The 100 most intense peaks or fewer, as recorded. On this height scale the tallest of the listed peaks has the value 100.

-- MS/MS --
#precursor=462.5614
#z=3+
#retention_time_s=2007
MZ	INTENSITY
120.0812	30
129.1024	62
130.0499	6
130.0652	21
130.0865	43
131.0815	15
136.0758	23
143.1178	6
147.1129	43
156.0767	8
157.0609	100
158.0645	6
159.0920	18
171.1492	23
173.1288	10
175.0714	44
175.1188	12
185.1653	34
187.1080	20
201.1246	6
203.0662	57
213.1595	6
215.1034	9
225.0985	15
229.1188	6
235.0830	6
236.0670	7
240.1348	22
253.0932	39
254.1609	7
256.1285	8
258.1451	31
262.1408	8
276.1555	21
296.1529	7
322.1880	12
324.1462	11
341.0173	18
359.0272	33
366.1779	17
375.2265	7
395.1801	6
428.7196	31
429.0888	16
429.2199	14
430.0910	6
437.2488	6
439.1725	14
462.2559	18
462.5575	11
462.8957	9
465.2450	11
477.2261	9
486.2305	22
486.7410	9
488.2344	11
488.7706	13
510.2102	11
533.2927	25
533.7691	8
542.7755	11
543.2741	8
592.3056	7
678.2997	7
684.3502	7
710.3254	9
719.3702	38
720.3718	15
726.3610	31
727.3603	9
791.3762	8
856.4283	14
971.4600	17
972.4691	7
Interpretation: SDVIDHWASVEK
Estimated confidence: very strong
Error: +0.1 ppm
Explained intensity: 46%
Backbone bonds with an ion: 9 of 11
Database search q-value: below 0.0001
From protein: Acyl-coenzyme A synthetase ACSM2, mitochondrial (Acsm2, Q8K0L3)
Specificity: one end was not made by the enzyme
Residues whose order the peaks leave open: S1-D2, A8-S9
Ion assignments: y1 = 147.1129, y2 = 276.1555, y3 = 375.2265, y5 = 533.2927, y6 = 719.3702, y7 = 856.4283, y7²⁺ = 428.7196, y8 = 971.4600, y8²⁺ = 486.2305, y9²⁺ = 542.7755, y10²⁺ = 592.3056, b2 = 203.0662, y1-H2O = 129.1024, y1-NH3 = 130.0865, y2-H2O = 258.1451, y8-H2O²⁺ = 477.2261, y9-H2O²⁺ = 533.7691, a2 = 175.0714, int. IDH = 366.1779, int. HWA = 395.1801, int. DHW = 439.1725, int. VIDH = 465.2450, int. DHWA = 510.2102, W immonium = 159.0920, y7²⁺ 13C = 429.2199, y9²⁺ 13C = 543.2741, y6 13C = 720.3718, y8 13C = 972.4691

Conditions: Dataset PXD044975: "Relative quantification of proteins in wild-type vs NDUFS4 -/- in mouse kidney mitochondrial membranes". Species of origin: Mus musculus. Sample details: material: kidney mitochondrial membranes; genotype: wild type; health: healthy; time: age 4-5 weeks. Protein digestion was performed with trypsin. Fragmentation was carried out by HCD, with Q Exactive HF as the instrument.